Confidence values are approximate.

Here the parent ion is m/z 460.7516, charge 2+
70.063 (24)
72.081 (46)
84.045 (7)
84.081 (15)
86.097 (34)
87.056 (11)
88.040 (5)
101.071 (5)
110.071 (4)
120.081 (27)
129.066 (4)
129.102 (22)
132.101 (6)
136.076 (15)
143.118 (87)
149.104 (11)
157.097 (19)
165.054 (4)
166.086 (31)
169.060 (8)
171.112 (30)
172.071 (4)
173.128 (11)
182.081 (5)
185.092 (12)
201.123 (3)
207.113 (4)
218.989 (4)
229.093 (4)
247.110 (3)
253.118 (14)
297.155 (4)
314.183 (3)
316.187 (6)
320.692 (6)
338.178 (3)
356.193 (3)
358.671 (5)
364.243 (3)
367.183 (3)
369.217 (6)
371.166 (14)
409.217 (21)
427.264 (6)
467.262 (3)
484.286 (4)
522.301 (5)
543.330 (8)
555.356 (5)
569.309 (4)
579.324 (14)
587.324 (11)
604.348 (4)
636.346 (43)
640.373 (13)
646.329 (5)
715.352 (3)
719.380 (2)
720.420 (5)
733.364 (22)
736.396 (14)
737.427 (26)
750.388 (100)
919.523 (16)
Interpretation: AVNGGIARY [99%]
Modifications: none | Molecular formula: C40H65N13O12 | Calculated monoisotopic mass: 919.4876 Da | Taxon: Homo sapiens | Residues the ladder does not order: A1-V2
Explained peaks:
y1 +Y 182.081
y2 +R 338.178
y3 +A 409.217
y4 +I 522.301
y5 +G 579.324
y6 +G 636.346
y7 +N 750.388
b2 +AV 171.112
y7-NH3 733.364
y7-NH3^2 367.183
a2 143.118
int NG 172.071
int NGG 229.093
imm. V 72.081
imm. L/I 86.097
imm. N 87.056
imm. Y 136.076

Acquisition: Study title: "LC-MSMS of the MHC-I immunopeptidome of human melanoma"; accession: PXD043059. The sample was obtained from Homo sapiens. Experimental condition: extract: MHC class I immunoprecipitated peptides. A protease was not used on the sample before the peptides were measured. Tandem mass spectra were obtained on orbitrap.